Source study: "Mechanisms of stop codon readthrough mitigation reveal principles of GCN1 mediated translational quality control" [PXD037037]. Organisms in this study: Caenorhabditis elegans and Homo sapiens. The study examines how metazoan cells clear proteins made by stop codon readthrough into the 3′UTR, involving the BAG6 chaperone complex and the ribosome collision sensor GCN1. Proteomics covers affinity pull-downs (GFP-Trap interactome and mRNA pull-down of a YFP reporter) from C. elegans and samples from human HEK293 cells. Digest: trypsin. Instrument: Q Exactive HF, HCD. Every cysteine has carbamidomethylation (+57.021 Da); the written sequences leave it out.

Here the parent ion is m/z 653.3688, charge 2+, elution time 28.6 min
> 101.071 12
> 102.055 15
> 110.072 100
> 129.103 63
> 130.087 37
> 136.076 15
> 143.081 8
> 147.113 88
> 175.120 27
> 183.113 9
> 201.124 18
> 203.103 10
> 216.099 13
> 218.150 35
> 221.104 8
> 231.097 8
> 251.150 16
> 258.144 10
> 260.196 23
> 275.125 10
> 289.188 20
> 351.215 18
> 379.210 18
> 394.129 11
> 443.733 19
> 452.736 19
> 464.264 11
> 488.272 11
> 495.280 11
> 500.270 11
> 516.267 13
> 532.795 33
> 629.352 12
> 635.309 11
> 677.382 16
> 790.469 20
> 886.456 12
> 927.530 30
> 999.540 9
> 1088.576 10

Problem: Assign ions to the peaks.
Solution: [(147.113, "y1 +K"), (218.150, "y2 +A"), (289.188, "y3 +A"), (677.382, "y7"), (790.469, "y8 +L"), (927.530, "y9 +H"), (464.264, "y9^2+"), (532.795, "y10^2+ +H"), (143.081, "b2 +AA"), (379.210, "b4 +VH"), (516.267, "b5 +H"), (629.352, "b6 +L"), (452.736, "b9^2+ +TSS"), (1088.576, "b11 +LA"), (129.103, "y1-H2O"), (130.087, "y1-NH3"), (201.124, "y2-NH3"), (886.456, "b9-H2O"), (443.733, "b9-H2O^2+"), (999.540, "b10-H2O"), (500.270, "b10-H2O^2+"), (351.215, "a4"), (488.272, "a5"), (251.150, "HL internal"), (275.125, "HH internal"), (110.072, "immonium H")]

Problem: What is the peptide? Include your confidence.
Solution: {"AAVHHLTSSLAAK": "very high, 99%"}